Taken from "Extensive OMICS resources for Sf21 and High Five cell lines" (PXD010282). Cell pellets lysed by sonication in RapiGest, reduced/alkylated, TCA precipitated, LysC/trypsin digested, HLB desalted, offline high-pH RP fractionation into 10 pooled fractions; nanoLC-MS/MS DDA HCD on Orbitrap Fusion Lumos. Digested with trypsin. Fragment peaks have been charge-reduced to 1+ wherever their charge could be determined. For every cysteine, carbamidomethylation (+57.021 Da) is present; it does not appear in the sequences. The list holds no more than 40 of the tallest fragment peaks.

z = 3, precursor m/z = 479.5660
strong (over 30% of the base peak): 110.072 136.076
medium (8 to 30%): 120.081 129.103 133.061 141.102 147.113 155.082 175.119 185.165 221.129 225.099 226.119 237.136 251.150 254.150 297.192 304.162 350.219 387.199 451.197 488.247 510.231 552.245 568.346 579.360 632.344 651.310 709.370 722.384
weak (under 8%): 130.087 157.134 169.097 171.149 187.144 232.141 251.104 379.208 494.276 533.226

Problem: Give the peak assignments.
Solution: 175.119: y1 +R; 304.162: y2 +E; 451.197: y3 +M[Oxidation]; 552.245: y4 +T; 350.219: b3 +IVH; 494.276: b5 +SG; 722.384: b7 +LD; 387.199: y3-CH4SO; 488.247: y4-CH4SO; 651.310: y5-CH4SO; 185.165: a2; 225.099: int(HS); 237.136: int(VH); 110.072: imm H; 136.076: imm Y

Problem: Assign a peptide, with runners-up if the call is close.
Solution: IVHSGLDYTM[Oxidation]ER
Estimated probability: 0.99

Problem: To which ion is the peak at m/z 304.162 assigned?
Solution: The peak at m/z 304.162 is assigned to y2, which represents the last 2 residues (ER), charge 1+.

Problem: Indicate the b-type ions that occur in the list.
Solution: b3, b5 and b7.

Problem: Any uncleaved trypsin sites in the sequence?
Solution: Missed cleavages: none.